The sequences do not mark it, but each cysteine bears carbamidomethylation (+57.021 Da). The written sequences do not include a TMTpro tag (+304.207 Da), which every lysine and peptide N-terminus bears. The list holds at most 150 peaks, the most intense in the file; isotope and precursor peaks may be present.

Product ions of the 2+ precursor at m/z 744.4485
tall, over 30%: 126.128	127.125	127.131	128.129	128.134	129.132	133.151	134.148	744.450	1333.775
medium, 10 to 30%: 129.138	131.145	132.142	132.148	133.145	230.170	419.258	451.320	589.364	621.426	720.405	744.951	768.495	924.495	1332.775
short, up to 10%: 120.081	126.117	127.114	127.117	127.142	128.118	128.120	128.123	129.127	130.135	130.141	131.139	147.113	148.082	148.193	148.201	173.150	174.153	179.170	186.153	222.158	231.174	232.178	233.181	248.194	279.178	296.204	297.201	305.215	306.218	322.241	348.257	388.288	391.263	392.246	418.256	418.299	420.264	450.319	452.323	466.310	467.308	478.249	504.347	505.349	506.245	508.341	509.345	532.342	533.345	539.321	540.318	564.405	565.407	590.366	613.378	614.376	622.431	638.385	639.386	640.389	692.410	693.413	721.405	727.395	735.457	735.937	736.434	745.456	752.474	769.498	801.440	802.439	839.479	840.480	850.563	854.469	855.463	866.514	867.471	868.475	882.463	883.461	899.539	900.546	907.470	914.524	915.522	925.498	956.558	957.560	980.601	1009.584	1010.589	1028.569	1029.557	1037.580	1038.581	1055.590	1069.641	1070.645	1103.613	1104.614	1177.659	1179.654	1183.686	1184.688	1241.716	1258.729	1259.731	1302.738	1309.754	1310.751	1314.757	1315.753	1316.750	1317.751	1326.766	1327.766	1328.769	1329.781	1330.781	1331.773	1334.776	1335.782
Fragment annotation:
451.320 → y1
564.405 → y2
621.426 → y3
768.495 → y4
899.539 → y5
956.558 → y6
1069.641 → y7
419.258 → b1
532.342 → b2
589.364 → b3
720.405 → b4
867.471 → b5
924.495 → b6
1037.580 → b7
907.470 → b6-NH3
391.263 → a1
504.347 → a2
692.410 → a4
839.479 → a5
1009.584 → a7
735.937 → prec-NH3^2+
744.450 → prec^2+
120.081 → Imm-F
305.215 → intact tag
126.117 → tag reporter
126.128 → tag reporter
127.125 → tag reporter
127.131 → tag reporter
128.123 → tag reporter
128.129 → tag reporter
128.134 → tag reporter
129.127 → tag reporter
129.132 → tag reporter
129.138 → tag reporter
130.135 → tag reporter
130.141 → tag reporter
131.139 → tag reporter
131.145 → tag reporter
132.142 → tag reporter
132.148 → tag reporter
133.145 → tag reporter
133.151 → tag reporter
134.148 → tag reporter
306.218 → intact tag isotope
420.264 → b1 isotope
452.323 → y1 isotope
505.349 → a2 isotope
533.345 → b2 isotope
565.407 → y2 isotope
590.366 → b3 isotope
622.431 → y3 isotope
693.413 → a4 isotope
721.405 → b4 isotope
736.434 → prec-NH3^2+ isotope
744.951 → prec^2+ isotope
745.456 → prec^2+ 2nd isotope
769.498 → y4 isotope
840.480 → a5 isotope
868.475 → b5 isotope
900.546 → y5 isotope
925.498 → b6 isotope
957.560 → y6 isotope
1010.589 → a7 isotope
1038.581 → b7 isotope
1070.645 → y7 isotope
Assignment: NLGMFGIK
Estimated probability: 0.99
Runners-up: n/a
Formula: C56[13C]14H116N12[15N]4O16S
Error: -0.2 ppm
Intensity explained: 83%
Bond coverage: 7 of 7
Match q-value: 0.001
Source protein: Dihydrolipoyllysine-residue acetyltransferase component of pyruvate dehydrogenase complex, mitochondrial (DLAT, P10515)
Location: 567-574
Protein's organism: Homo sapiens
Precursor neutral mass: 1486.882 Da
Cleavage: one end was not made by the enzyme
Residues the ladder does not order: none

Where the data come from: In terms of species, the sample is from Homo sapiens. Enzyme used for proteolysis: trypsin. For these measurements the instrument was Q Exactive HF and fragmentation was done by HCD.